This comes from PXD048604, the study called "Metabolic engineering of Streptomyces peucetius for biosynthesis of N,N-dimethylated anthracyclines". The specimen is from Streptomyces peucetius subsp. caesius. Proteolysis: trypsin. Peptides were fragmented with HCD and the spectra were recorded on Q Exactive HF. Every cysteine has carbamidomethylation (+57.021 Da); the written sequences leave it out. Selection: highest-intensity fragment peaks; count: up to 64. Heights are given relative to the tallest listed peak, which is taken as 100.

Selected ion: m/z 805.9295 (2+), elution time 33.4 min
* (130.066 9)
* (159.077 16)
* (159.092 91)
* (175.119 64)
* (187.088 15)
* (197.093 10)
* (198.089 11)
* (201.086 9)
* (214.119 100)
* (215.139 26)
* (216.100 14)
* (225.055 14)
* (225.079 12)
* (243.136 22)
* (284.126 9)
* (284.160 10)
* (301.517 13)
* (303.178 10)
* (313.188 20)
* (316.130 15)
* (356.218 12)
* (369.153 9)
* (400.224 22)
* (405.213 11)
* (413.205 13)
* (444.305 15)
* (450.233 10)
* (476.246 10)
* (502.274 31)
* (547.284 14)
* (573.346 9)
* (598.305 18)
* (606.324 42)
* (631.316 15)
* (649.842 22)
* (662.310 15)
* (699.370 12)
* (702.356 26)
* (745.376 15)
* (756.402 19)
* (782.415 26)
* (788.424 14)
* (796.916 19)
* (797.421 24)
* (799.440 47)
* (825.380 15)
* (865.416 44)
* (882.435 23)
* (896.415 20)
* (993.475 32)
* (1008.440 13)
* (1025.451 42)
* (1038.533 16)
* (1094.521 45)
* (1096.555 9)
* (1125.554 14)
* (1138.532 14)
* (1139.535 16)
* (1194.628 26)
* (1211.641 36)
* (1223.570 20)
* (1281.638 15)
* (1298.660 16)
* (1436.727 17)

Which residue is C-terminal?
Arginine (R).

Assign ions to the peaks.
  175.119 y1 +R
  444.305 y3 +LR
  573.346 y4 +E
  799.440 y6 +PE
  1211.641 y10
  606.324 y10(2+)
  1298.660 y11 +S
  649.842 y11(2+)
  699.370 y12(2+) +V
  756.402 y13(2+) +N
  214.119 b2 +VN
  313.188 b3 +V
  400.224 b4 +S
  1436.727 b13
  782.415 y6-NH3
  1096.555 y9-H2O
  1194.628 y10-NH3
  1281.638 y11-NH3
  197.093 b2-NH3
  796.916 p-H2O(2+)
  797.421 p-NH3(2+)
  215.139 int. EL-CO
  243.136 int. EL
  284.160 int. VSP
  413.205 int. PSVE

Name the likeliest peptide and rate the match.
VNVSPSVEPEELRR
ID confidence: 0.99
Likely co-fragmented peptide: EAWETQYAEAQQR (2+, m/z 805.37): b2 201.086, y2 303.178, y4 502.274, y5 631.316, y6 702.356, y7 865.416, y8 993.475, y9 1094.521, y10 1223.570